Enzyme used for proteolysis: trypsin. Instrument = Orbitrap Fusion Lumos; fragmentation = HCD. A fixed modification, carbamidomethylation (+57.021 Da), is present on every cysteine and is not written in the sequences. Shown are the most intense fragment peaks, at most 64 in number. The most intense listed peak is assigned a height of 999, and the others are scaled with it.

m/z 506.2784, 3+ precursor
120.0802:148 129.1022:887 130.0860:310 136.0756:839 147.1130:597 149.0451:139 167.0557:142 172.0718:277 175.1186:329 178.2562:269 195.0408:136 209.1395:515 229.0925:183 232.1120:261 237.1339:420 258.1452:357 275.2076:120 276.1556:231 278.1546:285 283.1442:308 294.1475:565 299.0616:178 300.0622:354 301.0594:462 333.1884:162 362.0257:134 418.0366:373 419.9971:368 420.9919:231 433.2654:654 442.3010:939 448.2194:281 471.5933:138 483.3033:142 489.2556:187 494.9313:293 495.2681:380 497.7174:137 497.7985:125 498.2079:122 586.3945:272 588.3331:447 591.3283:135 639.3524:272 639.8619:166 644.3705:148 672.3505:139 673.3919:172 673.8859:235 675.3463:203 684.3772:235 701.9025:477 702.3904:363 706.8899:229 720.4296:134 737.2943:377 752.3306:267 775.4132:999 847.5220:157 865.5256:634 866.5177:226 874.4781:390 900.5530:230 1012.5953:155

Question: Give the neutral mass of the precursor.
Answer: (m/z − 1.00728) × 3 = 1515.813 Da.

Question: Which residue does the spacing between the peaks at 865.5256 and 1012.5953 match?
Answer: The observed gap, 147.0697, agrees with the residue mass of phenylalanine (F), 147.0684.

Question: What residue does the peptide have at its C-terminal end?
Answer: K, lysine.

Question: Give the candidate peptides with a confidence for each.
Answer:
1) NGGLYFPKDHLKK (confidence 0.99)

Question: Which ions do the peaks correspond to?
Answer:
m/z 120.0802: imm. F
m/z 129.1022: y1-H2O+
m/z 130.0860: y1-NH3+
m/z 136.0756: imm. Y
m/z 147.1130: y1+
m/z 172.0718: b2+
m/z 229.0925: b3+
m/z 275.2076: y2+
m/z 433.2654: y7++
m/z 497.7985: y8-H2O++
m/z 588.3331: y9++
m/z 591.3283: int PKDHL
m/z 673.3919: y11++
m/z 701.9025: y12++
m/z 847.5220: y7-H2O+
m/z 865.5256: y7+
m/z 1012.5953: y8+

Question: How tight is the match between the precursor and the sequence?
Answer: The m/z should be 506.2805 in theory, so the error is -4.2 ppm.

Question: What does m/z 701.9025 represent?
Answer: What appears at m/z 701.9025 is y12++, namely the last 12 residues (GGLYFPKDHLKK), charge 2+.

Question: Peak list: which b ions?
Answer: b2 and b3.